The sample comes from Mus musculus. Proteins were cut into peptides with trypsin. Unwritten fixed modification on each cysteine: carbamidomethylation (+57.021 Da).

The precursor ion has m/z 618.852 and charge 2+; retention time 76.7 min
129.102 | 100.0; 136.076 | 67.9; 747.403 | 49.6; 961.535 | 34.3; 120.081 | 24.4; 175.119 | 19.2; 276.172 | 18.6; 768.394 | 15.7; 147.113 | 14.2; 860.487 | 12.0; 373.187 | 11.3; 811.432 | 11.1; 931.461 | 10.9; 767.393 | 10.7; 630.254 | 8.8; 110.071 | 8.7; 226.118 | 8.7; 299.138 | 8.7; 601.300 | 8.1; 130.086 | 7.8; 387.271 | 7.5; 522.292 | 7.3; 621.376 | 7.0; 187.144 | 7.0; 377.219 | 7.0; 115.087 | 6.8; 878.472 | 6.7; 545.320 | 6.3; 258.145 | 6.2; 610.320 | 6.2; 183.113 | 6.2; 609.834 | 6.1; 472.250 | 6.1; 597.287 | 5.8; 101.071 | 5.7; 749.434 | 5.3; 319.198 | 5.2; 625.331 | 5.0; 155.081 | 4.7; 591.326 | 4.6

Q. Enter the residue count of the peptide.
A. Residues: 10.

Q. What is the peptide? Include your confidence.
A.
#1 FKTLPQFVEK, probability 99%

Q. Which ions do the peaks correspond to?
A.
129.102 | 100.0 y1-18; 136.076 | 67.9 ?; 747.403 | 49.6 y6; 961.535 | 34.3 ?; 120.081 | 24.4 imm(F); 175.119 | 19.2 ?; 276.172 | 18.6 b2; 768.394 | 15.7 ?; 147.113 | 14.2 y1; 860.487 | 12.0 y7; 373.187 | 11.3 PQF internal; 811.432 | 11.1 ?; 931.461 | 10.9 ?; 767.393 | 10.7 ?; 630.254 | 8.8 ?; 110.071 | 8.7 ?; 226.118 | 8.7 ?; 299.138 | 8.7 ?; 601.300 | 8.1 PQFVE internal; 130.086 | 7.8 y1-17; 387.271 | 7.5 ?; 522.292 | 7.3 y4; 621.376 | 7.0 ?; 187.144 | 7.0 ?; 377.219 | 7.0 b3; 115.087 | 6.8 ?; 878.472 | 6.7 ?; 545.320 | 6.3 y9^2; 258.145 | 6.2 y2-18; 610.320 | 6.2 ?; 183.113 | 6.2 ?; 609.834 | 6.1 ?; 472.250 | 6.1 ?; 597.287 | 5.8 ?; 101.071 | 5.7 imm(Q); 749.434 | 5.3 ?; 319.198 | 5.2 ?; 625.331 | 5.0 ?; 155.081 | 4.7 ?; 591.326 | 4.6 ?